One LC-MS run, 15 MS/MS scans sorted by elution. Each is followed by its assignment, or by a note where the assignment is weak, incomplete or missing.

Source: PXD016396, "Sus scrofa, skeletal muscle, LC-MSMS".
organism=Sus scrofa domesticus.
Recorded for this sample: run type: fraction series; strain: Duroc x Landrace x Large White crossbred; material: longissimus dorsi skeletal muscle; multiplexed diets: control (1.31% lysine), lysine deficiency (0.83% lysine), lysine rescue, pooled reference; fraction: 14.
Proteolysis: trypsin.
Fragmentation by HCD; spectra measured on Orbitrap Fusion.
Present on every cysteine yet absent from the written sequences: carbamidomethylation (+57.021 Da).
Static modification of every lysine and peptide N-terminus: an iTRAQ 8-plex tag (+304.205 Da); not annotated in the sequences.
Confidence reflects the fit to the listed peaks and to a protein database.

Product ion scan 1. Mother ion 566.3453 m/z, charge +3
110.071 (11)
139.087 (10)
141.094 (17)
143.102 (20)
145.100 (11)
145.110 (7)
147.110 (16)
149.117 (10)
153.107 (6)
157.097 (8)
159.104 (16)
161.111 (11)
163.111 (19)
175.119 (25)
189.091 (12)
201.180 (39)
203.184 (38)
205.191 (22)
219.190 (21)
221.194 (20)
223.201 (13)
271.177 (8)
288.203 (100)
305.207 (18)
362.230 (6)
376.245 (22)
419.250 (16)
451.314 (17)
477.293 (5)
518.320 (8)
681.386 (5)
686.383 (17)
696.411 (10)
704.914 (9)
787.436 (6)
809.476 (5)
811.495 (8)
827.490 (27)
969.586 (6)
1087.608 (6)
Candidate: ATKTPVSDLR isolated at M+1
Assignment confidence: almost certain
Alternatives: none
PTMs: only the fixed ones; Formula: C60[13C]14H130N20[15N]2O22; Precursor neutral mass: 1696.014 Da (M+1 peak)
Explained peaks:
| m/z | ion |
|---|---|
| 175.119 | y1 |
| 288.203 | y2 |
| 686.383 | y6 |
| 787.436 | y7 |
| 376.245 | b1 |
| 477.293 | b2 |
| 704.914 | b8++ |
| 271.177 | y2-NH3 |
| 696.411 | b8-NH3++ |

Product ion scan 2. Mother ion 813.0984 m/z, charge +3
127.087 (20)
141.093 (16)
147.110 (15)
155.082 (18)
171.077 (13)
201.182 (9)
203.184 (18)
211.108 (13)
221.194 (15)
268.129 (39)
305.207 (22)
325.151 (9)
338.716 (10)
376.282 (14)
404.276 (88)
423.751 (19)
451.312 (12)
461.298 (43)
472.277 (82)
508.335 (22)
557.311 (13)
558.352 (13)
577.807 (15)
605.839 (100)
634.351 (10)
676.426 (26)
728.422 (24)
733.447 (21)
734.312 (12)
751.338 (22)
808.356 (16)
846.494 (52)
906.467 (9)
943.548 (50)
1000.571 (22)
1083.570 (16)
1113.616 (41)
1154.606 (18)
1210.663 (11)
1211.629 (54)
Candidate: VGPP(+15.99)GPSGNAGP(+15.99)P(+15.99)GPP(+15.99)GPAGK
Assignment confidence: more likely than not
Alternatives: none
Precursor neutral mass: 2436.273 Da
Explained peaks:
| m/z | ion |
|---|---|
| 451.312 | y1 |
| 508.335 | y2 |
| 676.426 | y4 |
| 338.716 | y4++ |
| 733.447 | y5 |
| 846.494 | y6 |
| 423.751 | y6++ |
| 943.548 | y7 |
| 472.277 | y7++ |
| 1000.571 | y8 |
| 1113.616 | y9 |
| 557.311 | y9++ |
| 404.276 | b1 |
| 461.298 | b2 |
| 558.352 | b3 |
| 728.422 | b5 |
| 1083.570 | b9 |
| 1154.606 | b10 |
| 1211.629 | b11 |
| 376.282 | a1 |
| 127.087 | int GP-CO |
| 155.082 | int GP |
| 171.077 | int P(+15.99)G |
| 211.108 | int PP(+15.99) |
| 268.129 | int GPP(+15.99) |
| 325.151 | int GPP(+15.99)G |

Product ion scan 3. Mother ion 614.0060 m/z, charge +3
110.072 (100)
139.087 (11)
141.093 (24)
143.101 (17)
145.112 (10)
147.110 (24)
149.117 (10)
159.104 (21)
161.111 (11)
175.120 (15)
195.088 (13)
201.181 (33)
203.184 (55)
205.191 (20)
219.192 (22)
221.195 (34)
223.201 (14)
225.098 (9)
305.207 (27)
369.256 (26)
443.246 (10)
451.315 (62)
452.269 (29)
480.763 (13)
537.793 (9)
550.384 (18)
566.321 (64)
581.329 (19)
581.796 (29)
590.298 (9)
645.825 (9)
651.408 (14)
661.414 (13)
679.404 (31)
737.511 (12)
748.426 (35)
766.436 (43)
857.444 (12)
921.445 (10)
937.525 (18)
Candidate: FNLSHGSDQVK
Assignment confidence: almost certain
Alternatives: none
PTMs: only the fixed ones; Formula: C67[13C]14H130N22[15N]2O24; Precursor mass error: -7.5 ppm; Precursor neutral mass: 1838.996 Da
Explained peaks:
| m/z | ion |
|---|---|
| 451.315 | y1 |
| 550.384 | y2 |
| 937.525 | y6 |
| 537.793 | y7++ |
| 566.321 | b2 |
| 679.404 | b3 |
| 766.436 | b4 |
| 480.763 | b6++ |
| 581.796 | b8++ |
| 645.825 | b9++ |
| 661.414 | y3-NH3 |
| 748.426 | b4-H2O |
| 443.246 | b5-H2O++ |
| 651.408 | a3 |
| 195.088 | int HG |
| 225.098 | int SH |
| 110.072 | imm. H |

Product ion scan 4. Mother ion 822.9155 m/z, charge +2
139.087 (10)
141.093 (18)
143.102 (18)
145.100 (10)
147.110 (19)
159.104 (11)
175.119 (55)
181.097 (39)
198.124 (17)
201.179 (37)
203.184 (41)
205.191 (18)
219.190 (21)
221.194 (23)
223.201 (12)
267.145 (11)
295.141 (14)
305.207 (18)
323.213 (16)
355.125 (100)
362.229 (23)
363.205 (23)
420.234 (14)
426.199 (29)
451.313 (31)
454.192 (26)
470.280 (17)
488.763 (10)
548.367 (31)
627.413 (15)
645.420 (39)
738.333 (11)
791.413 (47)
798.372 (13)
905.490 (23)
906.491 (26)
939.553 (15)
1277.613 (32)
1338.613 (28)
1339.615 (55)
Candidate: GCTDNMTLTVAR isolated at M+2
Assignment confidence: about even
Alternatives: none
Precursor neutral mass: 1643.816 Da (M+2 peak)
Explained peaks:
| m/z | ion |
|---|---|
| 175.119 | y1 |
| 905.490 | y8 |
| 362.229 | b1 |
| 738.333 | b4 |
| 906.491 | y8 13C |

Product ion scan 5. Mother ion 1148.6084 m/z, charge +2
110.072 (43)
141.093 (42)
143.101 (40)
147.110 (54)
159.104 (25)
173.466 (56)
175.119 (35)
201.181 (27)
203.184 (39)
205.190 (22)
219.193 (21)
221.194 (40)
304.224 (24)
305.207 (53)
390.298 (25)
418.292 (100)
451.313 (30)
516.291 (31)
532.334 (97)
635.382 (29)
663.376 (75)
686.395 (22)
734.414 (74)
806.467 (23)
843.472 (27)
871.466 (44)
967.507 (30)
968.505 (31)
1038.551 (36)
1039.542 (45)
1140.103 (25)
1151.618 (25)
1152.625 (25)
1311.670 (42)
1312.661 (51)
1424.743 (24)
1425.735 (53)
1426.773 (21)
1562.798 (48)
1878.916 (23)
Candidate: INMAHLCIAGSHAVNGVAR isolated at M+1
Assignment confidence: almost certain
Alternatives: none
PTMs: only the fixed ones; Formula: C90[13C]7H163N32[15N]O27S2; Precursor neutral mass: 2295.202 Da (M+1 peak)
Explained peaks:
| m/z | ion |
|---|---|
| 175.119 | y1 |
| 516.291 | y5 |
| 686.395 | y7 |
| 967.507 | y10 |
| 1038.551 | y11 |
| 1151.618 | y12 |
| 1311.670 | y13 |
| 1424.743 | y14 |
| 418.292 | b1 |
| 532.334 | b2 |
| 663.376 | b3 |
| 734.414 | b4 |
| 871.466 | b5 |
| 390.298 | a1 |
| 635.382 | a3 |
| 110.072 | imm. H |
| 968.505 | y10 13C |
| 1152.625 | y12 13C |
| 1425.735 | y14 13C |

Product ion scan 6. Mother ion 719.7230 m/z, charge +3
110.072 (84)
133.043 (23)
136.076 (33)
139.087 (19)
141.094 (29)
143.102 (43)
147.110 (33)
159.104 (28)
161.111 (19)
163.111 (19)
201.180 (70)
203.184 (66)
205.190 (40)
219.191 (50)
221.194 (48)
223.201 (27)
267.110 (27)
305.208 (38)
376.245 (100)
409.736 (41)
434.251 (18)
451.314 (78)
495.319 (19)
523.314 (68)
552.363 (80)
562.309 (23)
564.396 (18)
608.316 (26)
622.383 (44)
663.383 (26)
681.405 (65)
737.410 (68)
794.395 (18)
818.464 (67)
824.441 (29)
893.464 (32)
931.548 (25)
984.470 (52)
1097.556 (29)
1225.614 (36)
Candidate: AFVDSCLQLHETK isolated at M+1
Assignment confidence: almost certain
Alternatives: none
PTMs: only the fixed ones; Formula: C81[13C]14H154N24[15N]2O28S; Taxon: Sus scrofa; Precursor neutral mass: 2156.147 Da (M+1 peak)
Explained peaks:
| m/z | ion |
|---|---|
| 451.314 | y1 |
| 552.363 | y2 |
| 681.405 | y3 |
| 818.464 | y4 |
| 409.736 | y4++ |
| 931.548 | y5 |
| 376.245 | b1 |
| 523.314 | b2 |
| 622.383 | b3 |
| 737.410 | b4 |
| 824.441 | b5 |
| 984.470 | b6 |
| 1097.556 | b7 |
| 1225.614 | b8 |
| 794.395 | b11-NH3++ |
| 495.319 | a2 |
| 267.110 | int HE |
| 110.072 | imm. H |
| 133.043 | imm. C(cam) |

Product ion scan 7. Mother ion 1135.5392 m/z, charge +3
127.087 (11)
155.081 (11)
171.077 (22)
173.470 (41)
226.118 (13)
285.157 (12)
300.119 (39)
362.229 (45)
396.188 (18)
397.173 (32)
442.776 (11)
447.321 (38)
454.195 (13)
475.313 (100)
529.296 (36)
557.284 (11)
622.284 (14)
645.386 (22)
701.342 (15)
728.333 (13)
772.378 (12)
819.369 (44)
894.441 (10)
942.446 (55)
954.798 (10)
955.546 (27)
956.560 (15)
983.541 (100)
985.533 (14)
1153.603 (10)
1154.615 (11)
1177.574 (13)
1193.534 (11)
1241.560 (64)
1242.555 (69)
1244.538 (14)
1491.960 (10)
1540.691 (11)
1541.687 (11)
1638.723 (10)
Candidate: GLP(+15.99)GPP(+15.99)GAP(+15.99)GPQGFQGPP(+15.99)GEP(+15.99)GEP(+15.99)GASGPMGPR
Assignment confidence: less likely
Alternatives: none
Precursor neutral mass: 3403.596 Da
Explained peaks:
| m/z | ion |
|---|---|
| 557.284 | y5 |
| 701.342 | y7 |
| 772.378 | y8 |
| 942.446 | y10 |
| 1241.560 | y13 |
| 1540.691 | y16 |
| 819.369 | y17++ |
| 362.229 | b1 |
| 475.313 | b2 |
| 645.386 | b4 |
| 983.541 | b8 |
| 1153.603 | b10 |
| 447.321 | a2 |
| 955.546 | a8 |
| 127.087 | int GP-CO |
| 155.081 | int GP |
| 171.077 | int P(+15.99)G |
| 226.118 | int PQ |
| 300.119 | int P(+15.99)GE |
| 396.188 | int P(+15.99)GPQ |
| 397.173 | int PP(+15.99)GE |
| 1154.615 | b10 13C |
| 1242.555 | y13 13C |
| 1541.687 | y16 13C |

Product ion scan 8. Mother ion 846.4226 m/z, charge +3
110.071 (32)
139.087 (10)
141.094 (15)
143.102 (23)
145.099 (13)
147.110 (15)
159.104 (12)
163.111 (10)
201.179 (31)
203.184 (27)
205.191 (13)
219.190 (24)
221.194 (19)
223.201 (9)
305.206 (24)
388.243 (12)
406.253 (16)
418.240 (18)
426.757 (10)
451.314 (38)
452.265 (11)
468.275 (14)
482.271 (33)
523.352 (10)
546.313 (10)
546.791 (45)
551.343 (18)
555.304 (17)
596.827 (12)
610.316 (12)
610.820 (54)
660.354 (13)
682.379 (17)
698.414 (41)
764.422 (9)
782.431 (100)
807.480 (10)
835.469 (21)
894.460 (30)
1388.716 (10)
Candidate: FVFHQEQVYCPDCAK isolated at M+1
Assignment confidence: almost certain
Alternatives: none
PTMs: only the fixed ones; Formula: C100[13C]14H170N28[15N]2O31S2; Precursor neutral mass: 2536.246 Da (M+1 peak)
Explained peaks:
| m/z | ion |
|---|---|
| 451.314 | y1 |
| 682.379 | y3 |
| 894.460 | y5 |
| 551.343 | b2 |
| 698.414 | b3 |
| 835.469 | b4 |
| 418.240 | b4++ |
| 482.271 | b5++ |
| 546.791 | b6++ |
| 610.820 | b7++ |
| 660.354 | b8++ |
| 523.352 | a2 |
| 807.480 | a4 |
| 110.071 | imm. H |

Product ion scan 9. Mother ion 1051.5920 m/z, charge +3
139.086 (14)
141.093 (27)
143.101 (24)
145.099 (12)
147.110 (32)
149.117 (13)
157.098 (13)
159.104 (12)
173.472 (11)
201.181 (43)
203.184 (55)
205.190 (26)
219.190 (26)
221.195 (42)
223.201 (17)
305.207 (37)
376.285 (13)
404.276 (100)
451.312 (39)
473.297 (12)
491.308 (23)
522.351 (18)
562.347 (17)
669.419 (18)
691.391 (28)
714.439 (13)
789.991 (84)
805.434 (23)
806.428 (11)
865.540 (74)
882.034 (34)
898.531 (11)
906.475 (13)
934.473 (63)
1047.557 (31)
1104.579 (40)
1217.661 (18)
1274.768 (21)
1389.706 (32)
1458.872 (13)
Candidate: VSAENEIGIGDPSPPSKPVFAK isolated at M+1
Assignment confidence: almost certain
Alternatives: none
PTMs: only the fixed ones; Formula: C121[13C]21H231N34[15N]3O42; Precursor neutral mass: 3151.754 Da (M+1 peak)
Explained peaks:
| m/z | ion |
|---|---|
| 451.312 | y1 |
| 522.351 | y2 |
| 669.419 | y3 |
| 865.540 | y5 |
| 789.991 | y9++ |
| 882.034 | y11++ |
| 404.276 | b1 |
| 491.308 | b2 |
| 562.347 | b3 |
| 691.391 | b4 |
| 805.434 | b5 |
| 934.473 | b6 |
| 1047.557 | b7 |
| 1104.579 | b8 |
| 1217.661 | b9 |
| 1389.706 | b11 |
| 473.297 | b2-H2O |
| 376.285 | a1 |
| 906.475 | a6 |
| 714.439 | int PPSK |
| 898.531 | int PSPPSK |

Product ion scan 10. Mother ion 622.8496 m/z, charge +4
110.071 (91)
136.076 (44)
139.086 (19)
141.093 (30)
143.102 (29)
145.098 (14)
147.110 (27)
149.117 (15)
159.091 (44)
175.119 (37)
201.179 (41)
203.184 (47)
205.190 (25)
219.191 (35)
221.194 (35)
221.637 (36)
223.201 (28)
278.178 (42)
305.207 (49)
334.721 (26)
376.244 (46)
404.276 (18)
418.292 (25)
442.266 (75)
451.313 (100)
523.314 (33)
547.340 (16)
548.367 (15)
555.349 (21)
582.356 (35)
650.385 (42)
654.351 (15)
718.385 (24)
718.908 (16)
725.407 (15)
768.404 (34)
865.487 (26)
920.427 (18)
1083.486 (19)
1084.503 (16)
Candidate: AFMNVKHWPWMK isolated at M+1
Assignment confidence: almost certain
Alternatives: none
PTMs: only the fixed ones; Formula: C97[13C]21H179N28[15N]3O23S2; Precursor neutral mass: 2487.369 Da (M+1 peak)
Explained peaks:
| m/z | ion |
|---|---|
| 451.313 | y1 |
| 582.356 | y2 |
| 865.487 | y4 |
| 376.244 | b1 |
| 523.314 | b2 |
| 654.351 | b3 |
| 768.404 | b4 |
| 650.385 | b6++ |
| 718.908 | b7++ |
| 110.071 | imm. H |
| 159.091 | imm. W |
| 305.207 | tag ion |

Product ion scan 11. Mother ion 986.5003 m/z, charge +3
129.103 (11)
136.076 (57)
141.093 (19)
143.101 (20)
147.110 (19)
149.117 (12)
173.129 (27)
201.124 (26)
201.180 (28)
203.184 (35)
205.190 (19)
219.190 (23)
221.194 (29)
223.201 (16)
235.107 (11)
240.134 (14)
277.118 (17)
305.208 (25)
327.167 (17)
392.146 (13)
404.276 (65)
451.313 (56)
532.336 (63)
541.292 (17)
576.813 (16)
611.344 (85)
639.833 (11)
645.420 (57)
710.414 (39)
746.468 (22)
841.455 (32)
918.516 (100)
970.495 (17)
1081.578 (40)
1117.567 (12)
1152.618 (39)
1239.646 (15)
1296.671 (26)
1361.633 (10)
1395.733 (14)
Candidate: VQITGDYASGVTVEDFEMVCK isolated at M+1
Assignment confidence: almost certain
Alternatives: none
PTMs: only the fixed ones; Formula: C115[13C]14H206N30[15N]2O42S2; Taxon: Sus scrofa; Precursor neutral mass: 2956.479 Da (M+1 peak)
Explained peaks:
| m/z | ion |
|---|---|
| 451.313 | y1 |
| 611.344 | y2 |
| 710.414 | y3 |
| 841.455 | y4 |
| 970.495 | y5 |
| 1117.567 | y6 |
| 1361.633 | y8 |
| 404.276 | b1 |
| 532.336 | b2 |
| 645.420 | b3 |
| 746.468 | b4 |
| 918.516 | b6 |
| 1081.578 | b7 |
| 1152.618 | b8 |
| 1239.646 | b9 |
| 1296.671 | b10 |
| 1395.733 | b11 |
| 173.129 | int VT-CO |
| 201.124 | int VT |
| 235.107 | int YA |
| 277.118 | int FE |
| 392.146 | int EDF |
| 136.076 | imm. Y |

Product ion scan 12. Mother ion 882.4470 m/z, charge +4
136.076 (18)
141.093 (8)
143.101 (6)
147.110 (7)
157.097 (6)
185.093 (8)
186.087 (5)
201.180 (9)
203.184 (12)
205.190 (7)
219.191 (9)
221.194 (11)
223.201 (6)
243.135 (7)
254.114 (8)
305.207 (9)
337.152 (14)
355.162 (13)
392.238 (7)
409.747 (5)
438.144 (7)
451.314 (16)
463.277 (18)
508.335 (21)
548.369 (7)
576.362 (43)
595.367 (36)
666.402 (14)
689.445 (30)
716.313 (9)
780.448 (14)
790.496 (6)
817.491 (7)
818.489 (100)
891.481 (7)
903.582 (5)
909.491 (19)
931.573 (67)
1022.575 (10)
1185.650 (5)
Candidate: SAILEIPSSTVEDAGQYNCYIENASGK isolated at M+2
Assignment confidence: highly likely
Alternatives: none
PTMs: only the fixed ones; Formula: C138[13C]14H242N38[15N]2O53S; Precursor neutral mass: 3525.759 Da (M+2 peak)
Explained peaks:
| m/z | ion |
|---|---|
| 451.314 | y1 |
| 508.335 | y2 |
| 595.367 | y3 |
| 666.402 | y4 |
| 780.448 | y5 |
| 909.491 | y6 |
| 1022.575 | y7 |
| 1185.650 | y8 |
| 392.238 | b1 |
| 463.277 | b2 |
| 576.362 | b3 |
| 689.445 | b4 |
| 818.489 | b5 |
| 931.573 | b6 |
| 891.481 | y6-H2O |
| 548.369 | a3 |
| 790.496 | a5 |
| 186.087 | int GQ |
| 438.144 | int YNC |
| 136.076 | imm. Y |

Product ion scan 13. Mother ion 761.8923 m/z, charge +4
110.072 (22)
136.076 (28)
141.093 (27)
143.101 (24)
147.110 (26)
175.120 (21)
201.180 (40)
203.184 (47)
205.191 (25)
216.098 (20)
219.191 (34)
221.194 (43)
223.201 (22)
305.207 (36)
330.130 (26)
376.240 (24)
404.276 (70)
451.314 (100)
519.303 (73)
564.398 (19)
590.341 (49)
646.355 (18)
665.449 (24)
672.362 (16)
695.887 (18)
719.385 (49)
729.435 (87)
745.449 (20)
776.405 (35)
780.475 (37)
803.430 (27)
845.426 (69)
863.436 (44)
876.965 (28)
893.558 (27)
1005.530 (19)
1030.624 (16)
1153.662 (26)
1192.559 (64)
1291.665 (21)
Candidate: VN(+0.98)AEGSVDDVFSQVCTHLDTLK isolated at M+1
Assignment confidence: highly likely
Alternatives: none
PTMs: deamidation on N2; Formula: C117[13C]14H211N33[15N]2O45S; Precursor neutral mass: 3043.540 Da (M+1 peak)
Explained peaks:
| m/z | ion |
|---|---|
| 451.314 | y1 |
| 564.398 | y2 |
| 665.449 | y3 |
| 780.475 | y4 |
| 893.558 | y5 |
| 1030.624 | y6 |
| 646.355 | y8++ |
| 695.887 | y9++ |
| 803.430 | y11++ |
| 876.965 | y12++ |
| 404.276 | b1 |
| 519.303 | b2 |
| 590.341 | b3 |
| 719.385 | b4 |
| 776.405 | b5 |
| 863.436 | b6 |
| 1192.559 | b9 |
| 845.426 | b6-H2O |
| 216.098 | int SQ |
| 330.130 | int VDD |
| 110.072 | imm. H |

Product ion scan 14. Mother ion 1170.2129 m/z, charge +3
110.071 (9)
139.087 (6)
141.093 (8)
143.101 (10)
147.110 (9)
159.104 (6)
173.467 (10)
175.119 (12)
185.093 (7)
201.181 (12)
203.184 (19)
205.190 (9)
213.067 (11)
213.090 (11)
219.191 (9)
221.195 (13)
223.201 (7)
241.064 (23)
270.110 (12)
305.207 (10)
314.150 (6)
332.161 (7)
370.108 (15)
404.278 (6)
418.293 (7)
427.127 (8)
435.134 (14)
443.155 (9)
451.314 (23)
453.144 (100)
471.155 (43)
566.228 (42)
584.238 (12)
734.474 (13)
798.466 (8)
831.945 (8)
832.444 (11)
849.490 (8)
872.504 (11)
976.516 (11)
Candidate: AAAANLCPGDVILAIDGYGTESMTHADAQDR isolated at M+1
Assignment confidence: less likely
Alternatives: AAAANLCPGDVILAIDGYGTESMTHADAQ(+0.98)DR (less likely)
Precursor neutral mass: 3507.617 Da (M+1 peak)
Explained peaks (best match):
| m/z | ion |
|---|---|
| 175.119 | y1 |
| 976.516 | b7 |
| 798.466 | b6-H2O |
| 110.071 | imm. H |

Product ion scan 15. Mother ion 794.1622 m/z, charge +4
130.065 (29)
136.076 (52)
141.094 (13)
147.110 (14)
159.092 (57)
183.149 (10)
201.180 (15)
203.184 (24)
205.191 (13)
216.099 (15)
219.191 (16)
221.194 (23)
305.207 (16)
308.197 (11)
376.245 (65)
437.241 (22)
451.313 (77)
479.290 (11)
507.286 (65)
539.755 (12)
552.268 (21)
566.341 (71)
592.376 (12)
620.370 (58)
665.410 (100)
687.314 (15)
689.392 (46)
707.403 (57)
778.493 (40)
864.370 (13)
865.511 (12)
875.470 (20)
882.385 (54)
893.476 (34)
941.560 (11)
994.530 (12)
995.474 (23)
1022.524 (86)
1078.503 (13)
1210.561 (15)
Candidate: AMLSWEPPLEDGGSEITNYIVDK isolated at M+1
Assignment confidence: highly likely
Alternatives: none
PTMs: only the fixed ones; Formula: C128[13C]14H222N32[15N]2O45S; Precursor neutral mass: 3172.620 Da (M+1 peak)
Explained peaks:
| m/z | ion |
|---|---|
| 451.313 | y1 |
| 566.341 | y2 |
| 665.410 | y3 |
| 778.493 | y4 |
| 941.560 | y5 |
| 376.245 | b1 |
| 507.286 | b2 |
| 620.370 | b3 |
| 707.403 | b4 |
| 893.476 | b5 |
| 1022.524 | b6 |
| 689.392 | b4-H2O |
| 875.470 | b5-H2O |
| 479.290 | a2 |
| 592.376 | a3 |
| 994.530 | a6 |
| 216.099 | int TN |
| 308.197 | int PPL |
| 136.076 | imm. Y |
| 159.092 | imm. W |